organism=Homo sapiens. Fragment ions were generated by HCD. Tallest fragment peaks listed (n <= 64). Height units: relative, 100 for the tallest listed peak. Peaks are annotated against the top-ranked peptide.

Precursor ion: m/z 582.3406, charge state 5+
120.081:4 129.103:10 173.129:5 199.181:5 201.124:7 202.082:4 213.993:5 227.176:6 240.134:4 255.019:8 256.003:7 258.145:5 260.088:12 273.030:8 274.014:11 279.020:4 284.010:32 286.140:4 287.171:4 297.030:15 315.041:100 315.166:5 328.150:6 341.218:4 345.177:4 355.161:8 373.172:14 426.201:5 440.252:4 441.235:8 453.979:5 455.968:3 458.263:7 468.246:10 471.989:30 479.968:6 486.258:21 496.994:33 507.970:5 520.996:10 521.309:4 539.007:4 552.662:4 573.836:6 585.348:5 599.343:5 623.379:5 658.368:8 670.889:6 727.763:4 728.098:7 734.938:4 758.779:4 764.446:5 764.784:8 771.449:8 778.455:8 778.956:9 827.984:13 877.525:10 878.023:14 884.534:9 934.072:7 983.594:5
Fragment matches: {"y4": 521.309, "y5 +H": 658.368, "y6 +L": 771.449, "y7 +L": 884.534, "y8 +V": 983.594, "y12 2+": 670.889, "y13 2+ +K": 734.938, "y14 2+ +S": 778.455, "y15 2+ +V": 827.984, "y16 2+ +V": 877.525, "y16 3+": 585.348, "y17 2+ +L": 934.072, "y21 3+": 727.763, "b2 +LS": 201.124, "b3 +G": 258.145, "b4 +D": 373.172, "b5 +L": 486.258, "b6 +L": 599.343, "y1-H2O": 129.103, "b3-H2O": 240.134, "b4-H2O": 355.161, "b5-H2O": 468.246, "a2": 173.129, "a4": 345.177, "a5": 458.263, "int(SGG)": 202.082, "int(SGD)": 260.088, "int(GDL)": 286.140, "int(SGGL)": 315.166, "int(GGLL)": 341.218, "imm(F)": 120.081, "y21 3+ iso1": 728.098, "y14 2+ iso1": 778.956, "y16 2+ iso1": 878.023}
Interpretation: LSGDLLQSGGLLVVSKGGDKVLLHFVQK
Confidence: high, 99%
Also possible: nothing close
Mods: none | Molecular formula: C132H223N35O38 | Error: +2.5 ppm | Share of listed intensity explained: 42% | Bond coverage: 17 of 27 | Protein match: Prostamide/prostaglandin F synthase (PRXL2B, Q8TBF2) | Position in protein: 138-165 | Observed mass: 2906.667 Da | Order taken from the database: L1-S2, S8-L11, G17-K20, F25-K28